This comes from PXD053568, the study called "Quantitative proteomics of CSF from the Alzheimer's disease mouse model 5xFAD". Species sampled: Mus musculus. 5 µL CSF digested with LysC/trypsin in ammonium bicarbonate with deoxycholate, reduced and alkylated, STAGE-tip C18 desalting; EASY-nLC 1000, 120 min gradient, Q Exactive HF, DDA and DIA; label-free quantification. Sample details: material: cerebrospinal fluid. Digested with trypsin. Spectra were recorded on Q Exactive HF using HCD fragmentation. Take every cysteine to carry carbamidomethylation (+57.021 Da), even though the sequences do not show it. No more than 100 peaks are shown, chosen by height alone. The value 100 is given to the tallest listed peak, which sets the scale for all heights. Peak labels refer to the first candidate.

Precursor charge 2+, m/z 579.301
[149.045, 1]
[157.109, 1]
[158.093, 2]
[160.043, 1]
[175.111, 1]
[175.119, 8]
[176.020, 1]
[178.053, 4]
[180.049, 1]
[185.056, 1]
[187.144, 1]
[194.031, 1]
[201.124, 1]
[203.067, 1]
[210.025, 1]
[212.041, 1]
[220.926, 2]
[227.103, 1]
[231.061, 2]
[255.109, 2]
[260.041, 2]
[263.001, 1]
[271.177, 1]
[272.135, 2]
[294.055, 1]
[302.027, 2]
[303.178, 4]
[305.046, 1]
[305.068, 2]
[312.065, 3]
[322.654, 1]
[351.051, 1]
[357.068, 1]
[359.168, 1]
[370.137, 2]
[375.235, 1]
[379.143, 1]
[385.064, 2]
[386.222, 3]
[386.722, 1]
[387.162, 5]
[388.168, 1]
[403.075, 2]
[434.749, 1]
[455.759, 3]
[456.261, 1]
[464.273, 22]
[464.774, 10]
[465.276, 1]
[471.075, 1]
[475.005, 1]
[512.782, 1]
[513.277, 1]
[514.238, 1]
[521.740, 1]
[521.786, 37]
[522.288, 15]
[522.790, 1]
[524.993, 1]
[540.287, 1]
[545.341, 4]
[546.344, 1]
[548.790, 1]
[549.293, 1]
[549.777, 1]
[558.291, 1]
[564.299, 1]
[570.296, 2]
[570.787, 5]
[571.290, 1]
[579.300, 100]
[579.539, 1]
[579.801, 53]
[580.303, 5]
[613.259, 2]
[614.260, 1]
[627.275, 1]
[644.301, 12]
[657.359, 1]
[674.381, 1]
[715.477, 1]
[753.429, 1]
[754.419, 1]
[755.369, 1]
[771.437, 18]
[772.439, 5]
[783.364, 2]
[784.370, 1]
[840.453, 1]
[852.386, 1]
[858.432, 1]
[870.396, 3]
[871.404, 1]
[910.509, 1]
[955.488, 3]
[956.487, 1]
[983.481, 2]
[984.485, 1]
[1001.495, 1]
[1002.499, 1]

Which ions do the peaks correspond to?
157.109 y1-18; 158.093 y1-17; 175.119 y1; 201.124 internal LS; 203.067 a2; 227.103 internal PE; 231.061 b2; 271.177 y2-17; 272.135 internal DR; 359.168 a3; 370.137 b3-17; 375.235 y3; 386.222 y7^2; 386.722 y7^2 isotope; 387.162 b3; 388.168 b3 isotope; 455.759 y8-17^2; 456.261 y8-17^2 isotope; 464.273 y8^2; 464.774 y8^2 isotope; 465.276 y8^2 2nd isotope; 512.782 y9-18^2; 513.277 y9-17^2; 521.786 y9^2; 522.288 y9^2 isotope; 522.790 y9^2 2nd isotope; 545.341 y5; 546.344 y5 isotope; 570.296 p-18^2; 570.787 p-17^2; 571.290 p-17^2 isotope; 579.300 p^2; 579.801 p^2 isotope; 580.303 p^2 2nd isotope; 613.259 b5; 614.260 b5 isotope; 657.359 y6-17; 674.381 y6; 753.429 y7-18; 755.369 a7; 771.437 y7; 772.439 y7 isotope; 783.364 b7; 784.370 b7 isotope; 852.386 b8-18; 870.396 b8; 871.404 b8 isotope; 910.509 y8-17; 955.488 a9; 956.487 a9 isotope; 983.481 b9; 984.485 b9 isotope

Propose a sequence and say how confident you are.
1. DDRPEGLSLR [0.99]